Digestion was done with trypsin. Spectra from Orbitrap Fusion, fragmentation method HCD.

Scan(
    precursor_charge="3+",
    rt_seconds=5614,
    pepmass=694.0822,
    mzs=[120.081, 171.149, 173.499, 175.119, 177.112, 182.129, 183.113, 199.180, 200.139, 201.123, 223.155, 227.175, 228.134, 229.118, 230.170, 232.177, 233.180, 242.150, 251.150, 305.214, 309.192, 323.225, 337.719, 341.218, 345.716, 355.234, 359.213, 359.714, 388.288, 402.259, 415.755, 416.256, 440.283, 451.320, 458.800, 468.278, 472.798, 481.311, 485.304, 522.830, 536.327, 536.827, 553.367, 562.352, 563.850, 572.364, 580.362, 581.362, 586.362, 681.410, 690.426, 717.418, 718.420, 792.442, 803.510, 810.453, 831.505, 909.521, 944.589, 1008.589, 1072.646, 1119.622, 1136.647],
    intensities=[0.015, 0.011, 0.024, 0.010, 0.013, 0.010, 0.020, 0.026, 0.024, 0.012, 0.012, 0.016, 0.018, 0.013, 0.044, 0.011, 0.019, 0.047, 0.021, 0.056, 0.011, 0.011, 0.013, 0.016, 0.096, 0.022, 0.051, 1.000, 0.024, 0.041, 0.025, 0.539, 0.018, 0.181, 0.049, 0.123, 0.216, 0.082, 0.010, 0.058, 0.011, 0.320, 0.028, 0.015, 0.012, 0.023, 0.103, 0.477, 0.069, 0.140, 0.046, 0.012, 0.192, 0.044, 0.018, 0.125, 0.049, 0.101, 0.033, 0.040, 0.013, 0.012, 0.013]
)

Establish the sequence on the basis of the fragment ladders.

The precursor at m/z 694.0822 with charge 3+ has a neutral mass of 2079.225 Da.

y series read C-terminus first; origin at water plus a proton (19.018):
y1 451.320: +432.302 = K(+304.21)
y2 580.362: +129.042 = E
y3 681.410: +101.048 = T
y4 810.453: +129.043 = E
y5 909.521: +99.068 = V
y6 1008.589: +99.068 = V
y7 1136.647: +128.058 = Q
Subtract the last y ion from the whole peptide (MH+): 943.59 = a gap (residues unknown)

From the N-terminus, the b series, with one proton (1.007) as its origin:
b1 468.278: +467.271 = Y with the terminal +304.21
b2 581.362: +113.084 = L/I
b3 718.420: +137.058 = H
b4 831.505: +113.085 = L/I
b5 944.589: +113.084 = L/I
b6 1072.646: +128.057 = Q

The peptide assignment is [+304.2071]-YLHLLQVVETEK[+304.2071], for which the calculated mass is 2079.223 Da. These steps cannot tell L from I.

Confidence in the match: high, 99%
Labelled peaks: internal-LL-CO = 199.180 | internal-QV-CO = 200.139 | internal-VE-CO = 201.123 | internal-LH-CO = 223.155 | internal-LL = 227.175 | internal-QV = 228.134 | internal-VE = 229.118 | internal-LQ = 242.150 | internal-LH = 251.150 | cleaved tag = 305.214 | internal-LQV = 341.218 | internal-LLQ = 355.234 | b3++ = 359.714 | b4++ = 416.256 | a1+ = 440.283 | y1+ = 451.320 | b1+ = 468.278 | b5++ = 472.798 | b6++ = 536.827 | a2+ = 553.367 | y2-H2O+ = 562.352 | y2+ = 580.362 | b2+ = 581.362 | b7++ = 586.362 | y3+ = 681.410 | a3+ = 690.426 | b3+ = 718.420 | y4-H2O+ = 792.442 | a4+ = 803.510 | y4+ = 810.453 | b4+ = 831.505 | y5+ = 909.521 | b5+ = 944.589 | y6+ = 1008.589 | b6+ = 1072.646 | y7-NH3+ = 1119.622 | y7+ = 1136.647